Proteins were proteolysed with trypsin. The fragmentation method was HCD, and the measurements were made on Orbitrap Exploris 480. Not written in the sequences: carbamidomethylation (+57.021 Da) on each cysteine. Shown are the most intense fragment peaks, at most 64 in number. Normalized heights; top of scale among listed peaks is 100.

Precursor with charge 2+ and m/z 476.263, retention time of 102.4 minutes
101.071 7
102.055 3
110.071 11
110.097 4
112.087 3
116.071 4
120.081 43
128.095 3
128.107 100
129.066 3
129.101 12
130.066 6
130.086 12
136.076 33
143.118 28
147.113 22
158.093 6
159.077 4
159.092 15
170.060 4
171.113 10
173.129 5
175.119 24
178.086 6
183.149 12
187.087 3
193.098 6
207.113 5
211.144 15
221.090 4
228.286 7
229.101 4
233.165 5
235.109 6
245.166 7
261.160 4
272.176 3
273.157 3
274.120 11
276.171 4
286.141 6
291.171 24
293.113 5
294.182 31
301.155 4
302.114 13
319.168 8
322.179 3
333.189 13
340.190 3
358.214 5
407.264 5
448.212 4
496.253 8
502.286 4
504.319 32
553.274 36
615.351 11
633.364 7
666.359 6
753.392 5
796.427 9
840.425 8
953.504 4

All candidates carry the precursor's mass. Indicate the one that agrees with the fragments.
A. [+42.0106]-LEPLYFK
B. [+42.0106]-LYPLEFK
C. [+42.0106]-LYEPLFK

[+42.0106]-LYEPLFK, listed as C.

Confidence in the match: strong, 85%
Labelled peaks: 102.055 (immonium E) | 120.081 (immonium F) | 128.107 (a1) | 129.101 (y1-H2O) | 130.086 (y1-NH3) | 136.076 (immonium Y) | 147.113 (y1) | 183.149 (int(PL-CO)) | 211.144 (int(PL)) | 233.165 (int(LF-CO)) | 261.160 (int(LF)) | 276.171 (y2-H2O) | 291.171 (a2) | 293.113 (int(YE)) | 294.182 (y2) | 301.155 (b2-H2O) | 319.168 (b2) | 322.179 (int(EPL-H2O)) | 340.190 (int(EPL)) | 358.214 (int(PLF)) | 407.264 (y3) | 448.212 (b3) | 504.319 (y4) | 615.351 (y5-H2O) | 633.364 (y5) | 796.427 (y6)